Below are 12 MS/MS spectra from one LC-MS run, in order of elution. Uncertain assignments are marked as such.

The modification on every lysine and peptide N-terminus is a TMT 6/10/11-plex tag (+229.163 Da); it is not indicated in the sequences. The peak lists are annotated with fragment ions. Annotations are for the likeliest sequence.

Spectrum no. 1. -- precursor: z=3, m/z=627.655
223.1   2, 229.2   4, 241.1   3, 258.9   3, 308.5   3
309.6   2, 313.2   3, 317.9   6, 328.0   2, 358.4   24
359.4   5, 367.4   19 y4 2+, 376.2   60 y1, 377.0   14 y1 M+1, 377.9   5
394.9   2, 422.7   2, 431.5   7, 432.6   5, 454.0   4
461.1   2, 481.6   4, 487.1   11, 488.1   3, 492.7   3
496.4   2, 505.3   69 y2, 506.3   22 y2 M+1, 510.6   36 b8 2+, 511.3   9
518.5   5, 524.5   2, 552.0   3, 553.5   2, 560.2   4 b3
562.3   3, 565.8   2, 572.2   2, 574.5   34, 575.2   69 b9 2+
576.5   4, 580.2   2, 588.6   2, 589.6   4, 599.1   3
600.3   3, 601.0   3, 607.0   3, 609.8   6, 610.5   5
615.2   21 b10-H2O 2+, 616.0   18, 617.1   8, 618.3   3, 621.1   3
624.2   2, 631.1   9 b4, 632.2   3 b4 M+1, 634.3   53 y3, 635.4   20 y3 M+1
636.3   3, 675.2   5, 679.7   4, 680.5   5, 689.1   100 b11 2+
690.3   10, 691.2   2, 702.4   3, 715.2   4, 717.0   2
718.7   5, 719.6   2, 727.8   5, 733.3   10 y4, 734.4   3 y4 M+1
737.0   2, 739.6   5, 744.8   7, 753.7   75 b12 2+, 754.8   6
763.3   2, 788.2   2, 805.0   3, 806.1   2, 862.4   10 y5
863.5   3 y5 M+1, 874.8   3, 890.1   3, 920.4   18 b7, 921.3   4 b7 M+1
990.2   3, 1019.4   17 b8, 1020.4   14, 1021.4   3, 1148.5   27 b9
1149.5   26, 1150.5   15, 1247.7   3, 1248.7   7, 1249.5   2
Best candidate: QSN[+0.9840]ASSDVEVEEK
ID confidence: 0.95
Theoretical neutral mass: 1879.9417 Da; Protein's organism: Homo sapiens; Observed mass: 1879.943 Da

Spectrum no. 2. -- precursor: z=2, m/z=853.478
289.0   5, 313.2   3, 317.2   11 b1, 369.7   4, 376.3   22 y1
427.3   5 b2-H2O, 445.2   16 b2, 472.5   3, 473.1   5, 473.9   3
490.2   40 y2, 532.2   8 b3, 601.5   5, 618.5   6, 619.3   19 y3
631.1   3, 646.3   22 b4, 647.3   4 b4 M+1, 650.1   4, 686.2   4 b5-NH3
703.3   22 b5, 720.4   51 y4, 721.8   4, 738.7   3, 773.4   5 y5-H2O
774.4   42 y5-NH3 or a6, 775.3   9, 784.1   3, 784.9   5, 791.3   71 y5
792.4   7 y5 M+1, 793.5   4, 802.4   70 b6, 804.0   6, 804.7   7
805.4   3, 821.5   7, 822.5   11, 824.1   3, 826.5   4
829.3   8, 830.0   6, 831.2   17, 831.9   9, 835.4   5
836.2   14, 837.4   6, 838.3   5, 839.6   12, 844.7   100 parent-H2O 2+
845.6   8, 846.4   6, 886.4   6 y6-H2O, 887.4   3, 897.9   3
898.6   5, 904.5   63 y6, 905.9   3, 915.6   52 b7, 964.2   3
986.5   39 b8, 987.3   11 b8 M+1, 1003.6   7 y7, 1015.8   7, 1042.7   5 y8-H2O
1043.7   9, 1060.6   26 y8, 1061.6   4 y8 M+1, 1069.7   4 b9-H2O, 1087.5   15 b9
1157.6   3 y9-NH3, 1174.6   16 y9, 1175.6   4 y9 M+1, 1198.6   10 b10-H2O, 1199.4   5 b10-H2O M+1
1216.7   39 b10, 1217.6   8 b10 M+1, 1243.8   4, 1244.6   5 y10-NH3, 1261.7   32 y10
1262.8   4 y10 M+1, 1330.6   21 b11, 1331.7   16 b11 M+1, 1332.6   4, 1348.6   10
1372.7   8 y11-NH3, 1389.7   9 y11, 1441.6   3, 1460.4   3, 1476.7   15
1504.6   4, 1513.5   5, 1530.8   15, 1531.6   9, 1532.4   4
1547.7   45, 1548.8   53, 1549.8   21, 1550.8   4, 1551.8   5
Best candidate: SQSNGVLATENK
ID confidence: 0.99
Theoretical neutral mass: 1704.9412 Da; Protein's organism: Homo sapiens; Observed mass: 1704.941 Da

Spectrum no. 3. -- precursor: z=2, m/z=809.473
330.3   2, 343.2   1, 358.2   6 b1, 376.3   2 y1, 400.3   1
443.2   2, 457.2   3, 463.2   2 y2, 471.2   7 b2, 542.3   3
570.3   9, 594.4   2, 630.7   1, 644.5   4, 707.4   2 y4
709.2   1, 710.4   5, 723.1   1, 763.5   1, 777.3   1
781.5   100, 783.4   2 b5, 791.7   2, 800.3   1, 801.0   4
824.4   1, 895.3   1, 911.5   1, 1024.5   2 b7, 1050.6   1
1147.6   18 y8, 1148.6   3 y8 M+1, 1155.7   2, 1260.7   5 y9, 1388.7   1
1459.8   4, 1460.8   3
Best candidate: QLPSQQLMSK
ID confidence: 0.99
Theoretical neutral mass: 1616.9326 Da; Protein's organism: Homo sapiens; Observed mass: 1616.931 Da

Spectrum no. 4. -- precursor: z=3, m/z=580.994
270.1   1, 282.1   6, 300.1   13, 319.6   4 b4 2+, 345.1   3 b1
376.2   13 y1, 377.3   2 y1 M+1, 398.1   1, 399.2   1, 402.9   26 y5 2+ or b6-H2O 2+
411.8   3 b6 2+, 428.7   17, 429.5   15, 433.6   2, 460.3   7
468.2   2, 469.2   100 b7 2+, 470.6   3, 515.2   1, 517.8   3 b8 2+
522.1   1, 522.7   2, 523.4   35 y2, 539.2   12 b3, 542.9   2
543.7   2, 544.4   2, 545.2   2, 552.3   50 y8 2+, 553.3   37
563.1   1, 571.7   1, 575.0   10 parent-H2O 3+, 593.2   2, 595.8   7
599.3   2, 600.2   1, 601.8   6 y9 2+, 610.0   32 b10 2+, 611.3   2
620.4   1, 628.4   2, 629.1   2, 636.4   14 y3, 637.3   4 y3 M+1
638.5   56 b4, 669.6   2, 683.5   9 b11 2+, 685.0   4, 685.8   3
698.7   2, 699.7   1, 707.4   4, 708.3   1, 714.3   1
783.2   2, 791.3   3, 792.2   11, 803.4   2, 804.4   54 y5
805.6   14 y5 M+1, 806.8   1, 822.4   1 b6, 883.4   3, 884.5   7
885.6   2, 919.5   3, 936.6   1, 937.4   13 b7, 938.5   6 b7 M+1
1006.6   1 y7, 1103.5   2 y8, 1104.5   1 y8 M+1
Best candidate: N[+0.9840]GHVPSDPALFK
ID confidence: 0.98
Theoretical neutral mass: 1739.9612 Da; Protein's organism: Homo sapiens; Observed mass: 1739.960 Da

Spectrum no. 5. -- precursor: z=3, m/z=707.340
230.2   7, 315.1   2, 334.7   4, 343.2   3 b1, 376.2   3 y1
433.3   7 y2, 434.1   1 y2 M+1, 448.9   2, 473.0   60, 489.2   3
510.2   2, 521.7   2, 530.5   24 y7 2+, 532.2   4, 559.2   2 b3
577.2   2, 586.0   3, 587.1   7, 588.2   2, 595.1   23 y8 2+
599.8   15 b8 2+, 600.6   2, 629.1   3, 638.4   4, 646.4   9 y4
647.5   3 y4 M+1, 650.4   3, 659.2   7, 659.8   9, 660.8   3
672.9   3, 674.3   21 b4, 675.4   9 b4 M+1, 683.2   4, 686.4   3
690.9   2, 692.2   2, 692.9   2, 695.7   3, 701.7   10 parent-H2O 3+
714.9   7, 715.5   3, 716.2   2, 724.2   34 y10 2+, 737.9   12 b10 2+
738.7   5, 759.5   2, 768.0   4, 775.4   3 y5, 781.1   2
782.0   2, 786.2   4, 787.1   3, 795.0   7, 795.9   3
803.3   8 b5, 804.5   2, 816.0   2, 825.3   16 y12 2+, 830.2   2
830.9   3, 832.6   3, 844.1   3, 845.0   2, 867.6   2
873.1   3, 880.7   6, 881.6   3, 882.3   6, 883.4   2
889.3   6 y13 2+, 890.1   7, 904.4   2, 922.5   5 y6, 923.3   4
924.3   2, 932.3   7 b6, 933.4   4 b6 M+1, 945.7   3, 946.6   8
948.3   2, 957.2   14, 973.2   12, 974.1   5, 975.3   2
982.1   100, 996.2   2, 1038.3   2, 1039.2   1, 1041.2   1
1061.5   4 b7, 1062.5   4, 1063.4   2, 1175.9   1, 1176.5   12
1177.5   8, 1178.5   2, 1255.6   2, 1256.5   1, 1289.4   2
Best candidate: IESDEEEDFENVGK with a sodium ion in place of a proton (+21.982 Da) (unlocalised)
ID confidence: 0.90
Protein's organism: Homo sapiens; Observed mass: 2118.998 Da

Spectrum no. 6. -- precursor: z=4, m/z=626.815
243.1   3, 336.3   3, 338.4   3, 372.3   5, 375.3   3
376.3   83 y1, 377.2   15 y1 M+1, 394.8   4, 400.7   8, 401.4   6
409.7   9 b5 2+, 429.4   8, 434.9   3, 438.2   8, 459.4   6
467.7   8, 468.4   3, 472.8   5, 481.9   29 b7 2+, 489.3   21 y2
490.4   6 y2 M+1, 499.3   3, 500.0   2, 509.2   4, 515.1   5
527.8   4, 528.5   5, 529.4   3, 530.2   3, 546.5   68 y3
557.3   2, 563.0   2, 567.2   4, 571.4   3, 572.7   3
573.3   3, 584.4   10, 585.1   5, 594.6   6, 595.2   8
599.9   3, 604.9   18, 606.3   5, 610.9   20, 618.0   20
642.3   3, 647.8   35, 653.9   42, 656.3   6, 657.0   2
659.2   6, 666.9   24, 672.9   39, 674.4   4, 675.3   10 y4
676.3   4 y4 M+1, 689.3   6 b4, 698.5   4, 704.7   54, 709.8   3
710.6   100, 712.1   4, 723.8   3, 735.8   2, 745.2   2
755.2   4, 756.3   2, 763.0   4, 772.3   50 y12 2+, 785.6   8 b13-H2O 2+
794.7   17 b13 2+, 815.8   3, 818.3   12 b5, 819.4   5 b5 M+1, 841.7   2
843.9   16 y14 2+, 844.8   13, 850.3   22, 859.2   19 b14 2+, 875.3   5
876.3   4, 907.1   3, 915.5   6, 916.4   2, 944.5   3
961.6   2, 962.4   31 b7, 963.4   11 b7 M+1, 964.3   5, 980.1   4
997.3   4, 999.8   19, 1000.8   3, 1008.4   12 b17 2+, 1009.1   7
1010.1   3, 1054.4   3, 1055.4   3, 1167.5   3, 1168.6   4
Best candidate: NEN[+0.9840]TEGSPQEDGVELEGLK
ID confidence: 0.55
Alternative assignments: N[+0.9840]ENTEGSPQEDGVELEGLK (prob. 0.40)
Protein's organism: Homo sapiens; Observed mass: 2503.231 Da

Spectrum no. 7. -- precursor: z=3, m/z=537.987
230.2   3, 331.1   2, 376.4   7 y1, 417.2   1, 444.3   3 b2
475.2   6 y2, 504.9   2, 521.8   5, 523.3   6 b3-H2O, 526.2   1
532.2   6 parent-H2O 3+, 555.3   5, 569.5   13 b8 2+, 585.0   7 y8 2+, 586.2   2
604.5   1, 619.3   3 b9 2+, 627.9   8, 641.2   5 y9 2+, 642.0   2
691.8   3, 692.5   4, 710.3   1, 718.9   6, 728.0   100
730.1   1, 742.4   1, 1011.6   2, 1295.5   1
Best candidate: TIPVQAFEVK with a sodium ion in place of a proton (+21.982 Da); the site is not settled
ID confidence: 0.40
Alternative assignments: TIYTIDGSRK (prob. 0.20)
Observed mass: 1610.939 Da

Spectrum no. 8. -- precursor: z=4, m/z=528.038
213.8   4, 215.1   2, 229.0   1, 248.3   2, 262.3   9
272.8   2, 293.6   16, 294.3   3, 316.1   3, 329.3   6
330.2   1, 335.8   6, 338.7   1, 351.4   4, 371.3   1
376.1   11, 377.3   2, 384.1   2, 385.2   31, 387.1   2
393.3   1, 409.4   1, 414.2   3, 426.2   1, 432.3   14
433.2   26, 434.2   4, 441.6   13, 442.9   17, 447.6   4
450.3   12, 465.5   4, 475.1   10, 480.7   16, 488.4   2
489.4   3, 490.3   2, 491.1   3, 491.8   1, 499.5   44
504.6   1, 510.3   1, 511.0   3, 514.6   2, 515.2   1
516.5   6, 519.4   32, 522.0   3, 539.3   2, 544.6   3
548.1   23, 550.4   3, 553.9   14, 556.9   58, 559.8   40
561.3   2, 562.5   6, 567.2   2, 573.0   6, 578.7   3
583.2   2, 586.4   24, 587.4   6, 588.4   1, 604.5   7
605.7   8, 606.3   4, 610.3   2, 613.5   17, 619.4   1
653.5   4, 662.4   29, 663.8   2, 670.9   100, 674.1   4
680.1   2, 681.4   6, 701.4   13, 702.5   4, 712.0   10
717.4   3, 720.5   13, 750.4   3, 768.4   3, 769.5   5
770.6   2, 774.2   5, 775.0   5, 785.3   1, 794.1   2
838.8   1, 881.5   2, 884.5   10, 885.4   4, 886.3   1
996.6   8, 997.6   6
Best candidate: none found
Observed mass: 2108.123 Da

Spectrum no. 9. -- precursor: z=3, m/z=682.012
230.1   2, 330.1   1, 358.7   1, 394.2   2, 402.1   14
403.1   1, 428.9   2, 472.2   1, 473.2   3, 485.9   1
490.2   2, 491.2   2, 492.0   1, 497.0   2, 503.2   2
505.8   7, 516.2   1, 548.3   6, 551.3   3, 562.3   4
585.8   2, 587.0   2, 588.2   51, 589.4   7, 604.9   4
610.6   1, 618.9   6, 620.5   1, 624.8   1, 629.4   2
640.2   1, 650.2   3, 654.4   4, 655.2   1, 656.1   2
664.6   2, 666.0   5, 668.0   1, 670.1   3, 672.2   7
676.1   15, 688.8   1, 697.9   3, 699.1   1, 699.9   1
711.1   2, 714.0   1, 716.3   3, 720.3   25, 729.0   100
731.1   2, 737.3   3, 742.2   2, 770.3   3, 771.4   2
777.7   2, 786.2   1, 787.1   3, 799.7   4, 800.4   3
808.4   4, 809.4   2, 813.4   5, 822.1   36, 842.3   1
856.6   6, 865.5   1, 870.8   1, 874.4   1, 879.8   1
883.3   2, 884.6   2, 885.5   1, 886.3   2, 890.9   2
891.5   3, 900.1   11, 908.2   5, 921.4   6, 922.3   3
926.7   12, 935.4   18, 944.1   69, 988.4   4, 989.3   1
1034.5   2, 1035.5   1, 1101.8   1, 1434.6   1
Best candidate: unknown
Observed mass: 2043.014 Da

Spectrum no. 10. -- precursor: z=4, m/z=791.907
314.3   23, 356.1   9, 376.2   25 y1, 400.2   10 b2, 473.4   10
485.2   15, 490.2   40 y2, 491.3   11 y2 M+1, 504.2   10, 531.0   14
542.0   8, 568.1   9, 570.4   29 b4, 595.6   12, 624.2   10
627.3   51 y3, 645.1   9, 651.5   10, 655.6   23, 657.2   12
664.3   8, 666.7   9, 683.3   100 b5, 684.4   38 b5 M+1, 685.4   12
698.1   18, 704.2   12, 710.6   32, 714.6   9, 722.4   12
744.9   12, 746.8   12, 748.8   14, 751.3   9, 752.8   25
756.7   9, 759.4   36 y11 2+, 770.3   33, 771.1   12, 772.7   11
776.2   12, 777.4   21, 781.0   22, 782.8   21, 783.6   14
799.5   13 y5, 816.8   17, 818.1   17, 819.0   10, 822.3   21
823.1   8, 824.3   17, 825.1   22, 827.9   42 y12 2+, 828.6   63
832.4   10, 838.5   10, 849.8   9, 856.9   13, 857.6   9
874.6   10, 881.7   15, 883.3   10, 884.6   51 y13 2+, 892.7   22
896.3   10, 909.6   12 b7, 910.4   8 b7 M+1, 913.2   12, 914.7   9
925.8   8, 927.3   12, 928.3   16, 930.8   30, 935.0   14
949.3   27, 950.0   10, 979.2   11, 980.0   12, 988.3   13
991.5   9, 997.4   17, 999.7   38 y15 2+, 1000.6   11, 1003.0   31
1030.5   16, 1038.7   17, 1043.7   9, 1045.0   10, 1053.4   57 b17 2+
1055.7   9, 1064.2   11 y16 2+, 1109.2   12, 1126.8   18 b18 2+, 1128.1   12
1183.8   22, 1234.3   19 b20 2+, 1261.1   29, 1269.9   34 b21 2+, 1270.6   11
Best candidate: GLLGLPEEETELDNLTEFNTAHNK plus a sodium ion in place of a proton (+21.982 Da), site not determined
ID confidence: 0.90
Protein's organism: Homo sapiens; Observed mass: 3163.599 Da

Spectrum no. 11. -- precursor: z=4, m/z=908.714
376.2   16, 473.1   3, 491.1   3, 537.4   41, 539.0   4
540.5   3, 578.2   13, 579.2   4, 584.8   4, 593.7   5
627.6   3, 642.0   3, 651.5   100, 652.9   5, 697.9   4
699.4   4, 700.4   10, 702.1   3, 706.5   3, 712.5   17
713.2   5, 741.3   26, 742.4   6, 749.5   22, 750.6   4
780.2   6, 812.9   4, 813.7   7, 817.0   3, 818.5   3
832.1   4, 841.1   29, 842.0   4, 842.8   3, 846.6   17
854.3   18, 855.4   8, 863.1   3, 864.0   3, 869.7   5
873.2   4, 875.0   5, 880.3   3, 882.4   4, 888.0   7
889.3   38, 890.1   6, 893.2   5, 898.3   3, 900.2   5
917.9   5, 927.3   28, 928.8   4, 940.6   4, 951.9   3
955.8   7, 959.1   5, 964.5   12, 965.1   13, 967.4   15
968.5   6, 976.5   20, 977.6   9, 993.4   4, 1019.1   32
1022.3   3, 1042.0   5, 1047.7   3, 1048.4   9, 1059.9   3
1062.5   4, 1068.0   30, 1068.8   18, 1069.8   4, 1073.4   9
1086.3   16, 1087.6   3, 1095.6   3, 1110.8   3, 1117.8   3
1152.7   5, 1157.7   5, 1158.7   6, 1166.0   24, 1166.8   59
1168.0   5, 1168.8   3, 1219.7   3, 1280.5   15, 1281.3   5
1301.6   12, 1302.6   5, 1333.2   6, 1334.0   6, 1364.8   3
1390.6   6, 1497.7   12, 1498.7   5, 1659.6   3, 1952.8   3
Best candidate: not identified
Observed mass: 3630.827 Da

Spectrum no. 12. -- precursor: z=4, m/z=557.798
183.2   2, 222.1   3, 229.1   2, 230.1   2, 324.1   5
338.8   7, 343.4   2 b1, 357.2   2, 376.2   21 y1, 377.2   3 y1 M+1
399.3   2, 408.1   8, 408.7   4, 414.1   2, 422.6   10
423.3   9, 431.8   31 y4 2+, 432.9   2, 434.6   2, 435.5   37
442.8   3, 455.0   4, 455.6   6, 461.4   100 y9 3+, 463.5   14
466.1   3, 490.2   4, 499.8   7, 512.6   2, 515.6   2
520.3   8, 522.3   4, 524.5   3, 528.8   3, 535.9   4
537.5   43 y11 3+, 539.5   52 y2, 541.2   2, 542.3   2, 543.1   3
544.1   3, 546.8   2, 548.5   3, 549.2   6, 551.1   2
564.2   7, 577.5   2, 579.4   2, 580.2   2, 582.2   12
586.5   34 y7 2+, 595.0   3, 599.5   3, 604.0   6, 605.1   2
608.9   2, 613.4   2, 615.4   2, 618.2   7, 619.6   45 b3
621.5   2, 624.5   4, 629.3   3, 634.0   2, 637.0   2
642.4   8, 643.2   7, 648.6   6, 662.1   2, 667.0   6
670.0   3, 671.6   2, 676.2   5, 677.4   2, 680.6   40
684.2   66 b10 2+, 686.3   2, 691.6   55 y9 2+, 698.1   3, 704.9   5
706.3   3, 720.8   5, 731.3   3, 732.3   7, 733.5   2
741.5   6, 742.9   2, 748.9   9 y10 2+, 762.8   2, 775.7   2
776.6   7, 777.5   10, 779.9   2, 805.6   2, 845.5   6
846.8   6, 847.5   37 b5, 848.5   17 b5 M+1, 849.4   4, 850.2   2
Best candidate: LFELDPLTGEWHYK plus a sodium ion in place of a proton (+21.982 Da), site not determined
ID confidence: 0.90
Protein's organism: Homo sapiens; Observed mass: 2227.163 Da

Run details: The specimen is from Homo sapiens. The study introduces iDAPT, a combined transposase/peroxidase method that tags DNA and proteins at accessible chromatin, and uses iDAPT-MS to identify proteins bound to open chromatin. It was applied to human leukemia cell lines, including granulocytic differentiation of acute promyelocytic leukemia cells. Conditions are multiplexed by TMT labelling within each run. Conditions of this sample: material: nuclear lysate; extract: streptavidin enrichment of biotin-tagged chromatin proteins. The enzyme used for digestion was trypsin. Instrument used: LTQ Orbitrap. Fragmentation used: CID. Fragment m/z values are accurate only to about 0.5.